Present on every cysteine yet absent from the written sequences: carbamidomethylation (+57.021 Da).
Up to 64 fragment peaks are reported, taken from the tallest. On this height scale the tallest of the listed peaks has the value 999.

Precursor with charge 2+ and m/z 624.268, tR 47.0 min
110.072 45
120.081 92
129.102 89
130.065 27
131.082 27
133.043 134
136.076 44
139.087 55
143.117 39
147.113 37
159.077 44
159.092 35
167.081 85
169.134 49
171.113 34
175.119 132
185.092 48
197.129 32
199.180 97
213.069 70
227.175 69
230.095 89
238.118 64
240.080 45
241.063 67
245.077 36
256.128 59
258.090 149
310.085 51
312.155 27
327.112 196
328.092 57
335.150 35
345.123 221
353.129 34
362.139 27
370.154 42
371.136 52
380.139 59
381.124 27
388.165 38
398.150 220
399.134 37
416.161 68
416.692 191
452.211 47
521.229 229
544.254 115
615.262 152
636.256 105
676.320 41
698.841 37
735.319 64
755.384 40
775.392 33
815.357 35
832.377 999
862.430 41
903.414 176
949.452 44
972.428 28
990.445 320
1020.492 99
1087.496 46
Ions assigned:
mz,ion
131.082,internal SA-CO
133.043,a1
159.077,internal SA
159.092,immonium W
167.081,internal PS-H2O
169.134,internal PV-CO
175.119,y1
185.092,internal PS
197.129,internal PV
230.095,a2
238.118,internal PSA-H2O
240.080,b2-H2O
256.128,internal PSA
258.090,b2
312.155,internal PVD
327.112,b3-H2O
335.150,y2
345.123,b3
388.165,a4
398.150,b4-H2O
416.161,b4
416.692,y6 2+
452.211,y7 2+
521.229,y3
544.254,y9 2+
615.262,prec-H2O 2+
636.256,y4
735.319,y5
815.357,y6-NH3
832.377,y6
903.414,y7
972.428,y8-H2O
990.445,y8
1087.496,y9
Sequence: CPSAPVDWCR [0.99]
Mods: only the fixed ones; Calculated monoisotopic mass: 1246.5223 Da; Intensity explained: 74%; Bond coverage: 9 of 9; Precursor neutral mass: 1246.521 Da

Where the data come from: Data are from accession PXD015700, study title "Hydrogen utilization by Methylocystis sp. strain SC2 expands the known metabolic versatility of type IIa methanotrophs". Organism: Methylocystis hydrogenophila. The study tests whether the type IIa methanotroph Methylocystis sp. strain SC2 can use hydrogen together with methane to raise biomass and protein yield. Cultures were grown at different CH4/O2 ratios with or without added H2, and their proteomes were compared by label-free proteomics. Conditions of this sample: strain: SC2; material: cells. Digested with trypsin. Instrument | Q Exactive.